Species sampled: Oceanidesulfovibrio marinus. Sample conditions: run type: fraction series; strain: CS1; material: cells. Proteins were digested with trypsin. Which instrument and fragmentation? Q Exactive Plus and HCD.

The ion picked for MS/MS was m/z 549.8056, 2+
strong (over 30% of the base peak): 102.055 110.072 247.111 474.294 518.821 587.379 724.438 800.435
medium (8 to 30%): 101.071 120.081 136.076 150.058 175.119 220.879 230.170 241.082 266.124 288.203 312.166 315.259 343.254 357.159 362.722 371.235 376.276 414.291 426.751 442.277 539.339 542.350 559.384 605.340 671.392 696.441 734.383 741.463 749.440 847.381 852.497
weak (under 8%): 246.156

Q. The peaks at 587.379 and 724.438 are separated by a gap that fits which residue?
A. Measured gap 137.059 versus residue mass 137.059: a match to histidine (H).

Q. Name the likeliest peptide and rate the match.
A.
* [+229.1629]-IMIHQPM | 99%

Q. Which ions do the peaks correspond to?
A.
  101.07 Imm-Q
  110.07 Imm-H
  150.06 y1
  230.17 tag ion
  247.11 y2
  315.26 a1
  343.25 b1
  357.16 y3-H2O
  362.72 b4++
  426.75 b5++
  474.29 b2
  559.38 a3
  587.38 b3
  696.44 a4
  724.44 b4
  852.50 b5